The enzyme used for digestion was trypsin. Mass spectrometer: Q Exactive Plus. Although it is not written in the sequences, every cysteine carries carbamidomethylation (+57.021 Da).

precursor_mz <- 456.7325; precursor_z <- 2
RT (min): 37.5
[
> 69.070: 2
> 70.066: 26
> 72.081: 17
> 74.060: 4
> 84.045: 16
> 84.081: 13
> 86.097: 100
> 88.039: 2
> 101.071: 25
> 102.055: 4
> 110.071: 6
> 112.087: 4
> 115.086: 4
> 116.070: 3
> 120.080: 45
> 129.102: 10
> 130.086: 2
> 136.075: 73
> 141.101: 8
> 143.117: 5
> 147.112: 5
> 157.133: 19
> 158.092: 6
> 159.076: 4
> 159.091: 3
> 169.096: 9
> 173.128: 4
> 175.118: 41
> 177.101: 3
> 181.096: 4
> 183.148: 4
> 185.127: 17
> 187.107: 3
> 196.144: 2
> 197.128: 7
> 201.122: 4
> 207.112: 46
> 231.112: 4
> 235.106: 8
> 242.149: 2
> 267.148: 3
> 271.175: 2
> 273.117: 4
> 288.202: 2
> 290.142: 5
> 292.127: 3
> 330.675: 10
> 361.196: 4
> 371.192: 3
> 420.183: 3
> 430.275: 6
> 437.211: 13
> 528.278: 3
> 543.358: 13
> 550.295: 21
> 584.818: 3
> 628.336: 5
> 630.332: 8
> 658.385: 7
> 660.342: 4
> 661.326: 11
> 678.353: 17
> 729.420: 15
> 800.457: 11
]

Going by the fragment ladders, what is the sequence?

From precursor m/z 456.7325 and charge 2+, the neutral mass comes to 911.450 Da.

y ladder as read from the C-terminus, with water plus a proton (19.018) as the base:
y1 175.118: +156.100 = R
y2 290.142: +115.024 = D
y3 437.211: +147.069 = F
y4 550.295: +113.084 = L/I
y5 678.353: +128.058 = Q
MH+ - last y ion: 234.10 = a gap that may be A + Y, or F + S, or H + P (this step gives no order)

That gives [gap 234.10]QLFDR; these steps do not settle the rest. L stands for leucine or isoleucine, which have the same mass.

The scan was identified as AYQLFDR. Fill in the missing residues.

234.10: AY, 234.100 by calculation
Whole peptide: calculated 911.450 Da, measured 911.450.

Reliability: almost certain, 99%
Peak assignments:
immonium Q-NH3: 84.045
immonium L/I: 86.097
immonium D: 88.039
immonium Q: 101.071
immonium R-NH3: 112.087
immonium F: 120.080
immonium Y: 136.075
y1-NH3: 158.092
y1: 175.118
a2: 207.112
b2: 235.106
internal QL: 242.149
y2-NH3: 273.117
y2: 290.142
internal YQ: 292.127
y5-H2O(2+): 330.675
y3-NH3: 420.183
y3: 437.211
y4: 550.295
y5-H2O: 660.342
y5-NH3: 661.326
y5: 678.353